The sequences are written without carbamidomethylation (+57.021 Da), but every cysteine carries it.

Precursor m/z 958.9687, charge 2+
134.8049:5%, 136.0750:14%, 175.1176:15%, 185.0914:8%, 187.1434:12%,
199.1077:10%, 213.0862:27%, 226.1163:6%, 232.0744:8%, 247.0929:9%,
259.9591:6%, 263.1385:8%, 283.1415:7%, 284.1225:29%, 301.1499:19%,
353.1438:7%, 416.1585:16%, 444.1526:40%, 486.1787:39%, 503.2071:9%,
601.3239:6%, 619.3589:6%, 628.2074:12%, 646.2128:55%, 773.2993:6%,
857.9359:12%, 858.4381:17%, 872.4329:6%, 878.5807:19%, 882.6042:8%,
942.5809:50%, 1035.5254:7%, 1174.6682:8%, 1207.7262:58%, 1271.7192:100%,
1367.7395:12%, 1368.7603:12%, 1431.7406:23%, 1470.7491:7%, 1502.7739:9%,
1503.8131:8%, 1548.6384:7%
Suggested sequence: SDPDACPTMPLLAM[Oxidation]LLR
Confidence: 99%
Close rivals: none
Modified residues: oxidation on M14
From protein: Gem-associated protein 4 (GEMIN4, P57678)
Protein positions: 205-221
Species: Homo sapiens
Precursor neutral mass: 1915.923 Da
Order taken from the database: S1-D2, P3-D4, T8-M9, P10-L12, A13-L16
Fragment assignments: [(175.12, "y1"), (185.09, "int(DP-CO)"), (199.11, "int(PT)"), (213.09, "int(DP)"), (232.07, "int(AC)"), (284.12, "int(PDA)"), (444.15, "int(PDAC)"), (486.18, "b5"), (619.36, "y5"), (628.21, "b6-H2O"), (646.21, "b6"), (857.94, "y15 2+"), (858.44, "y15 2+ M+1"), (878.58, "y8-CH4SO"), (942.58, "y8"), (1174.67, "y10"), (1207.73, "y11-CH4SO"), (1271.72, "y11"), (1367.74, "y12-CH4SO"), (1368.76, "y12-CH4SO M+1"), (1431.74, "y12"), (1502.77, "y13")]

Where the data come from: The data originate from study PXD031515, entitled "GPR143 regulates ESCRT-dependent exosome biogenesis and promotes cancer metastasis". The origin of the sample is Homo sapiens. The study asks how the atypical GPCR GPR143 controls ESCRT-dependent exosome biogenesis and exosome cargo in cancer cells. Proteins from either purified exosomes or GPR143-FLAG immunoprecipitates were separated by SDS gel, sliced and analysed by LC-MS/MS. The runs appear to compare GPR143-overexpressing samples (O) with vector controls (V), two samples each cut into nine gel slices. Recorded on Q Exactive.